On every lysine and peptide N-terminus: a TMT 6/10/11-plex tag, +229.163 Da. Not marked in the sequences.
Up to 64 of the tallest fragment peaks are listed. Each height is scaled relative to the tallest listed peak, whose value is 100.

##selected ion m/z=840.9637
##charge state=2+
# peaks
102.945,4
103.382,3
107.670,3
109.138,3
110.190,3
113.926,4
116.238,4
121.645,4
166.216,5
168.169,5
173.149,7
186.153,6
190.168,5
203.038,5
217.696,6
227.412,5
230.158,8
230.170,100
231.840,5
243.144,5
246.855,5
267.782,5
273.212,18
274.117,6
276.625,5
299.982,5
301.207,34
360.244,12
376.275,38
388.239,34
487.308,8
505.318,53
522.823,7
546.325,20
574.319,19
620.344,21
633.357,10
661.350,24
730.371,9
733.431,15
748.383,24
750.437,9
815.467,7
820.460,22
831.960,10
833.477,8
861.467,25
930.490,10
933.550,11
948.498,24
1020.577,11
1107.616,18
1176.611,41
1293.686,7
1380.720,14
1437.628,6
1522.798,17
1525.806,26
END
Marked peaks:
ion	m/z
tag ion	230.170
a1	273.212
int(SW)	274.117
b1	301.207
a2	360.244
y1	376.275
b2	388.239
y2-H2O	487.308
y2	505.318
a3	546.325
b3	574.319
y3	620.344
a4	633.357
b4	661.350
b5-H2O	730.371
y4	733.431
b5	748.383
y5	820.460
precursor-H2O++	831.960
a6	833.477
b6	861.467
b7-H2O	930.490
y6	933.550
b7	948.498
y7	1020.577
y8	1107.616
b9	1176.611
y9	1293.686
y10	1380.720
Assignment: ASWSSLSIDEK, probability 99%
Mods: only the fixed ones; Elemental formula: C69[13C]8H123N15[15N]2O24; Monoisotopic mass: 1679.9136 Da; Mass error: -0.4 ppm; Intensity explained: 78%; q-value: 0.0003; Precursor neutral mass: 1679.913 Da; Order not fixed by the main ion series: none

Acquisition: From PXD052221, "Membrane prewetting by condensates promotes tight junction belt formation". This sample is of Canis lupus familiaris origin. Sample conditions: strain: MDCK-II. The peptides come from proteins digested with trypsin. Source instrument: Orbitrap Fusion Lumos.